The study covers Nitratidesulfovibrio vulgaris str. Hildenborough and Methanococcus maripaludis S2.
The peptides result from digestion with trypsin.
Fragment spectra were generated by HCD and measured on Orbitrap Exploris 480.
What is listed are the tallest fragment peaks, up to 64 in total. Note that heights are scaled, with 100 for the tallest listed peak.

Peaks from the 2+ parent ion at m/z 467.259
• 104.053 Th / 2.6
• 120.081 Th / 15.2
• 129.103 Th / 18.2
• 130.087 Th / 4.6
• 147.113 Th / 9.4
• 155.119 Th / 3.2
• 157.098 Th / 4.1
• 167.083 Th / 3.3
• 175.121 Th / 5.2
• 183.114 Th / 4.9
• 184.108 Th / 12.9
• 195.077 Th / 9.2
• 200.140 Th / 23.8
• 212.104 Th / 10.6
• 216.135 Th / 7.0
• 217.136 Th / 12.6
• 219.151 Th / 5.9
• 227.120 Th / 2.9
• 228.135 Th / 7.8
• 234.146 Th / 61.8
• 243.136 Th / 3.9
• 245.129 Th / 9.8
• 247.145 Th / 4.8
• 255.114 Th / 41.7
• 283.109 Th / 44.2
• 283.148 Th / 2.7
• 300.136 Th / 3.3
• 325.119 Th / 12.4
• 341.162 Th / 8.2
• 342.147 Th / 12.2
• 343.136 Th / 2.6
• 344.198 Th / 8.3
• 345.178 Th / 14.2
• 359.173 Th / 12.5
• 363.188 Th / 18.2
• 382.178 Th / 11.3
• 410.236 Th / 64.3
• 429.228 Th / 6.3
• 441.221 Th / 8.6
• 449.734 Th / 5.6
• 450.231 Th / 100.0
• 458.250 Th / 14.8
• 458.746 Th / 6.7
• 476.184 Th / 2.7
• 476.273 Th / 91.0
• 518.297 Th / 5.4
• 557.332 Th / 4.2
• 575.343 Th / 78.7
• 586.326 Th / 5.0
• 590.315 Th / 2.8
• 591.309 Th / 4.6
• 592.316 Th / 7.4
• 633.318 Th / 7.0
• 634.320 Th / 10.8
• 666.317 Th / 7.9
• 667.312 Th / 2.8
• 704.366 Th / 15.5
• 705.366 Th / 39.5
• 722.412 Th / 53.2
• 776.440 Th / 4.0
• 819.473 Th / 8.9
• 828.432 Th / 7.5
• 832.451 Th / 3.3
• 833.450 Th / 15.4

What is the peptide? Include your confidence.
NPFVLESK
Match confidence: 0.99

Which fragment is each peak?
immonium F at 120.08; y1-H2O at 129.10; y1-NH3 at 130.09; y1 at 147.11; a2 at 184.11; b2-NH3 at 195.08; b2 at 212.10; y2-H2O at 216.14; int PF-CO at 217.14; int FV-CO at 219.15; y2 at 234.15; int LE at 243.14; int PF at 245.13; int FV at 247.15; b3-H2O at 341.16; b3-NH3 at 342.15; int PFV at 344.20; y3-H2O at 345.18; b3 at 359.17; y3 at 363.19; y7²⁺ at 410.24; precursor-H2O²⁺ at 458.25; precursor-NH3²⁺ at 458.75; y4 at 476.27; y5-H2O at 557.33; y5 at 575.34; int PFVLE at 586.33; y6 at 722.41; y7 at 819.47

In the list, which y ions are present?
y1, y2, y3, y4, y5, y6 and y7.